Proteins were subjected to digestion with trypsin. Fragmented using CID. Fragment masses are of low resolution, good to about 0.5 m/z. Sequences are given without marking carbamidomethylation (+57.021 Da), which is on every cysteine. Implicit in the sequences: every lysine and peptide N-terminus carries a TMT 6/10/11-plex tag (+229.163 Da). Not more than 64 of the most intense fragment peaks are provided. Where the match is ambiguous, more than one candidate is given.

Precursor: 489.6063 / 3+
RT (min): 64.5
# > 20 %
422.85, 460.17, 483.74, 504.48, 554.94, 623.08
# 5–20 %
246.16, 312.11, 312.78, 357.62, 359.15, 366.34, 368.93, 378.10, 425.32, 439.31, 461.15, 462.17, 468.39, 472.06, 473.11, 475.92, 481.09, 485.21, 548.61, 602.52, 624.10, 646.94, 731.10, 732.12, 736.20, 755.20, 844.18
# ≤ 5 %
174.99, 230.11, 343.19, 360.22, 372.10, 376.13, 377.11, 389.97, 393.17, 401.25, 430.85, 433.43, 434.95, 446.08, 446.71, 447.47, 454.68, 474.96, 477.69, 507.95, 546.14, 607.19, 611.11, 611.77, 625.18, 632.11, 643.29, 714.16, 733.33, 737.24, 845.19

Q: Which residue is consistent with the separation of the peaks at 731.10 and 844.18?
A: For a gap of 113.08, the match is leucine or isoleucine (L/I), with residue mass 113.08.

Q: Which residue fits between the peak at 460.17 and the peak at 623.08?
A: Difference 162.91, in line with tyrosine (Y) (residue mass 163.06).

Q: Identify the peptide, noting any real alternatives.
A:
1. EASDVLYTIAR | 99%

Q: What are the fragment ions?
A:
174.99: y1
246.16: y2
312.11: y5++
359.15: y3 or b1
366.34: b5++
368.93: y6++
422.85: b6++
460.17: y4
461.15: y4 isotope
483.74: parent-H2O+++
504.48: b7++
554.94: y10++ or b8++
602.52: b9-H2O++
623.08: y5
624.10: y5 isotope
632.11: b4
646.94: b10++
731.10: b5
732.12: b5 isotope
736.20: y6
737.24: y6 isotope
844.18: b6
845.19: b6 isotope

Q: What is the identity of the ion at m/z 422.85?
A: You are looking at b6++ at m/z 422.85, which corresponds to the first 6 residues (EASDVL), charge 2+.

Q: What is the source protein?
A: Ribosomal protein S6 kinase alpha-2 (Rps6ka2, Q9WUT3), residues 508 to 518; the same sequence is also encoded elsewhere (other genes: 1).